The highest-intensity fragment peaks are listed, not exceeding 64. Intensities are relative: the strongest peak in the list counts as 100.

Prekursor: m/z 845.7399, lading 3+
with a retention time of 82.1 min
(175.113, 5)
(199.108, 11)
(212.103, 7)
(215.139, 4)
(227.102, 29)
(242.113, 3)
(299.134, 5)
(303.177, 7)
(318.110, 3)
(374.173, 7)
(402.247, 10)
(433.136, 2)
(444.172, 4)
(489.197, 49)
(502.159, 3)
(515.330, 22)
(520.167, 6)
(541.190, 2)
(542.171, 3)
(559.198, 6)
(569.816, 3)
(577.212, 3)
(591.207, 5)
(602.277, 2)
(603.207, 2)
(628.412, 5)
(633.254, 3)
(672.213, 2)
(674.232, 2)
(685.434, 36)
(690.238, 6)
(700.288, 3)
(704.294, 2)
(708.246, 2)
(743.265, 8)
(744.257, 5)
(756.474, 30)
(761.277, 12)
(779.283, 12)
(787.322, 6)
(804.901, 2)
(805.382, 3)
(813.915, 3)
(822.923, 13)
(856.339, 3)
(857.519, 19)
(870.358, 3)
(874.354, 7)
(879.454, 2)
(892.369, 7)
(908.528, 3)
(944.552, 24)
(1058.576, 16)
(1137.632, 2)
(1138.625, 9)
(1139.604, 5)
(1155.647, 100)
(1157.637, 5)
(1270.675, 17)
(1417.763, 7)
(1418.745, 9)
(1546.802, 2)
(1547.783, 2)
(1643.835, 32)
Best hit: STASDDMAIPEFDPNSTAGILVQR
Estimated confidence: 99%
Runners-up: none
Precursor error: +0.8 ppm; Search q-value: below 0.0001; From protein: PH domain-containing protein (SMACR_06313, A0A8S9A2Y7); Organism: Sordaria macrospora; Order not fixed by the main ion series: S1-D6, E11-F12, P14-N15, Q23-R24
Peak annotations:
- y2, 303.18
- y3, 402.25
- y4, 515.33
- y5, 628.41
- y6, 685.43
- y7, 756.47
- y8, 857.52
- y9, 944.55
- y11, 1155.65
- y12, 1270.68
- y14, 1546.80
- y15, 1643.84
- b6, 577.21
- b7, 708.25
- b8, 779.28
- b9, 892.37
- y11-H2O, 1137.63
- y11-NH3, 1138.63
- y11-NH3++, 569.82
- y15-NH3++, 813.92
- b3-H2O, 242.11
- b5-H2O, 444.17
- b6-H2O, 559.20
- b7-H2O, 690.24
- b8-H2O, 761.28
- b9-H2O, 874.35
- int(PE-CO), 199.11
- int(PN), 212.10
- int(PE), 227.10
- int(PNS), 299.13
- int(DMA), 318.11
- int(PEF), 374.17
- int(DDMA), 433.14
- int(PEFD), 489.20
- int(PEFDPN), 700.29

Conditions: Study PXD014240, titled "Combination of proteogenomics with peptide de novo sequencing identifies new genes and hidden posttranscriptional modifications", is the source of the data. The sample comes from Sordaria macrospora. Recorded for this sample: strain: R19027 (wild type); genotype: wild type; genome: PRJNA391581; material: mycelium; time: 7 days; medium: BMM liquid medium; method: trypsin digestion, pH 8. Digestion was done with trypsin.